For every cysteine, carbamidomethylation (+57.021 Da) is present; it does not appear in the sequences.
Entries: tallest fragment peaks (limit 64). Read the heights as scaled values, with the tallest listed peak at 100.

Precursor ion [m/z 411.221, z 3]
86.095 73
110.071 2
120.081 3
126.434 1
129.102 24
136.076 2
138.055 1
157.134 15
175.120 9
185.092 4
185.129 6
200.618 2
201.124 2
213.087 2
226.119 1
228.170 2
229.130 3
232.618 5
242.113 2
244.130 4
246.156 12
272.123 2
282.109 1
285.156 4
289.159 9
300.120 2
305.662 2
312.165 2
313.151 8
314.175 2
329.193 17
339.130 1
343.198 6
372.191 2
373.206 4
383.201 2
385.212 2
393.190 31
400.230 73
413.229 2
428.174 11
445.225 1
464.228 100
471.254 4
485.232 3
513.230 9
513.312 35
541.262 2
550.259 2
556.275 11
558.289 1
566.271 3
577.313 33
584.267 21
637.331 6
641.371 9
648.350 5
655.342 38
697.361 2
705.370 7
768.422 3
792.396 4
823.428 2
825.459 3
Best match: VKDPSGALAM(+15.99)AR, 99%
Modifications: oxidation on M10
Formula: C51H90N16O17S
Explained intensity: 81%
Bonds covered: 10 of 11
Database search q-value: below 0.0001
Organism: Sordaria macrospora
Neutral mass: 1230.641 Da
Assignments:
| m/z | ion |
|---|---|
| 175.120 | y1 |
| 246.156 | y2 |
| 393.190 | y3 |
| 464.228 | y4 |
| 232.618 | y4²⁺ |
| 577.313 | y5 |
| 289.159 | y5²⁺ |
| 648.350 | y6 |
| 705.370 | y7 |
| 792.396 | y8 |
| 228.170 | b2 |
| 343.198 | b3 |
| 655.342 | b7 |
| 768.422 | b8 |
| 229.130 | y2-NH3 |
| 329.193 | y3-CH4SO |
| 400.230 | y4-CH4SO |
| 200.618 | y4-CH4SO²⁺ |
| 513.312 | y5-CH4SO |
| 641.371 | y7-CH4SO |
| 825.459 | y9-CH4SO |
| 637.331 | b7-H2O |
| 485.232 | b10-NH3²⁺ |
| 157.134 | int. AL-CO |
| 185.092 | int. PS |
| 185.129 | int. AL |
| 213.087 | int. DP |
| 242.113 | int. PSG |
| 244.130 | int. KD |
| 282.109 | int. DPS-H2O |
| 300.120 | int. DPS |
| 313.151 | int. PSGA |
| 86.095 | Imm-L/I |

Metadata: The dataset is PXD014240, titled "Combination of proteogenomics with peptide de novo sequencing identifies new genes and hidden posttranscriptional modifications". organism=Sordaria macrospora. The digest was prepared with trypsin.